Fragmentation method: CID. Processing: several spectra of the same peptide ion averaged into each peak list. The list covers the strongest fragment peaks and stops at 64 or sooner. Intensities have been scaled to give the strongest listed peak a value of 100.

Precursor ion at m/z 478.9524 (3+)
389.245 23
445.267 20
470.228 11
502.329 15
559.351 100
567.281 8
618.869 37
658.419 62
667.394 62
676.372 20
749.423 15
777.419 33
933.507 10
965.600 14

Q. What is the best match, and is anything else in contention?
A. TPDRPPIVGILTR
How sure: very strong, 99%

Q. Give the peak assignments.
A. 389.245 [y3], 445.267 [y12^3], 470.228 [b4], 502.329 [y4], 559.351 [y5], 567.281 [b5], 618.869 [y11^2], 658.419 [y6], 667.394 [y12^2], 676.372 [internal-PDRPPI], 749.423 [a7], 777.419 [b7], 933.507 [b9], 965.600 [y9]